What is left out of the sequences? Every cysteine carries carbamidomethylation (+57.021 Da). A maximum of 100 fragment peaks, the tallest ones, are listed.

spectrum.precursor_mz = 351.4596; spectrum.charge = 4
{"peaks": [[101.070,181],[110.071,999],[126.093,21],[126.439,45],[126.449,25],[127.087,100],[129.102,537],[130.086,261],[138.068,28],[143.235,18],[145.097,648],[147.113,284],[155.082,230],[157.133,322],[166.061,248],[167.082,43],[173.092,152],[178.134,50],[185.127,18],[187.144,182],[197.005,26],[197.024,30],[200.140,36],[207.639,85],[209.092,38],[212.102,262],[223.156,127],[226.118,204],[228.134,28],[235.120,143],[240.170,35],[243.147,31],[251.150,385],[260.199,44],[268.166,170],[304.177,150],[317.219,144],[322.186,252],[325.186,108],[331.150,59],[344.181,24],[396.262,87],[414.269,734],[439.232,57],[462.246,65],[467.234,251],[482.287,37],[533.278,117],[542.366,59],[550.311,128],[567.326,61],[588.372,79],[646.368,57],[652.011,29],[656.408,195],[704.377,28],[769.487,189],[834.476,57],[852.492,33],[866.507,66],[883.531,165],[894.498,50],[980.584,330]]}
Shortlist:
  TAIHPNLNKPGIK (99%)
Theoretical neutral mass: 1401.8092 Da | Share of listed intensity explained: 76% | Protein's organism: Sordaria macrospora | Neutral mass: 1401.809 Da | Order not shown by the fragments: T1-A2, I3-H4
Ions assigned:
110.071: imm. H
129.102: y1-H2O+
130.086: y1-NH3+
145.097: a2+
147.113: y1+
155.082: b2-H2O+
157.133: internal AI-CO
173.092: b2+
185.127: internal AI
200.140: internal NL-CO
207.639: y4++
212.102: internal PN
223.156: internal IH-CO
228.134: internal NL
235.120: internal HP
243.147: internal NK
251.150: internal IH
260.199: y2+
268.166: b3-H2O+
317.219: y3+
322.186: internal AIH
325.186: internal PNL
396.262: y4-H2O+
414.269: y4+
439.232: internal PNLN
462.246: internal IHPN
482.287: y9-NH3++
542.366: y5+
567.326: internal PNLNK
656.408: y6+
769.487: y7+
866.507: y8-NH3+
883.531: y8+
980.584: y9+

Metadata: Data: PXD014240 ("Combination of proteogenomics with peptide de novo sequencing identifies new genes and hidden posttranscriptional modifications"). The origin of the sample is Sordaria macrospora. Sample conditions: strain: R19027 (wild type); genotype: wild type; genome: PRJNA391581; material: mycelium; time: 7 days; medium: BMM liquid medium; method: trypsin digestion, pH 8. Digested with trypsin.